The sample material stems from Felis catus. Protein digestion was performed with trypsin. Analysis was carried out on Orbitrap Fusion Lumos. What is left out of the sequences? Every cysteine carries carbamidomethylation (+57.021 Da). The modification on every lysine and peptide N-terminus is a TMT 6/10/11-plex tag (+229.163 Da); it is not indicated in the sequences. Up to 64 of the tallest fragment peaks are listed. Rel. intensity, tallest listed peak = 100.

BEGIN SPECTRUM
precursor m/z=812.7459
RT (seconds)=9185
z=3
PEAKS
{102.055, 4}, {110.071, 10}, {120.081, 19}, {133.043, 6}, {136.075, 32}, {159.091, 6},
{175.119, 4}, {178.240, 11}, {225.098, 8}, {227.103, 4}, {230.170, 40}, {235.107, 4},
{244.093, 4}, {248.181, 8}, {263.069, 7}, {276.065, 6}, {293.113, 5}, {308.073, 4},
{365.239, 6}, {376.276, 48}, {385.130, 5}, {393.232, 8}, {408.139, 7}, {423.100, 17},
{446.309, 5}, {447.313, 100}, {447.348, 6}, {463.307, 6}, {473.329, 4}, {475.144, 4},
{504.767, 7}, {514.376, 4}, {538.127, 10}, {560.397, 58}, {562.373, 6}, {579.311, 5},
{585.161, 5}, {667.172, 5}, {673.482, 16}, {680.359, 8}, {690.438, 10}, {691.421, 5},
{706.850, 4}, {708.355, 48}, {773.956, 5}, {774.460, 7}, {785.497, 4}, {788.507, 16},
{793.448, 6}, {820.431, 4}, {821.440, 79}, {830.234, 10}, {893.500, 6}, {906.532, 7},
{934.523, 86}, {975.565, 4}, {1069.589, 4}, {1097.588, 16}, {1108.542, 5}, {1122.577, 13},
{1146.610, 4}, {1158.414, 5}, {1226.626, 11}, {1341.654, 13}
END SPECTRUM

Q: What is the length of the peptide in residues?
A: Length: 15 residues.

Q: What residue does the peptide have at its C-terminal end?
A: Lysine (K)

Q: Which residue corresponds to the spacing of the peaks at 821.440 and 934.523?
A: Delta = 113.083; match: leucine or isoleucine (L/I) (residue mass 113.084).

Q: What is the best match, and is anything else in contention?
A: YWELIYEDCM[+15.9949]DLIAK (prob. 0.99)

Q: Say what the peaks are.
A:
* 102.055 = immonium E
* 133.043 = immonium C(cam)
* 136.075 = immonium Y
* 159.091 = immonium W
* 230.170 = whole tag
* 263.069 = int. M[+15.9949]D
* 276.065 = int. DC
* 293.113 = int. YE
* 308.073 = int. CM[+15.9949]
* 365.239 = a1
* 376.276 = y1
* 393.232 = b1
* 408.139 = int. YED
* 423.100 = int. DCM[+15.9949]
* 447.313 = y2
* 538.127 = int. DCM[+15.9949]D
* 560.397 = y3
* 579.311 = b2
* 673.482 = y4
* 680.359 = a3
* 708.355 = b3
* 788.507 = y5
* 793.448 = a4
* 821.440 = b4
* 906.532 = a5
* 934.523 = b5
* 1069.589 = a6
* 1097.588 = b6
* 1146.610 = y8-CH4SO
* 1226.626 = b7
* 1341.654 = b8

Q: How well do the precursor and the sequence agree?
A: Referenced to the computed m/z of 812.7459, the error is 0.0 ppm.

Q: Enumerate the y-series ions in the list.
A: y1, y2, y3, y4 and y5.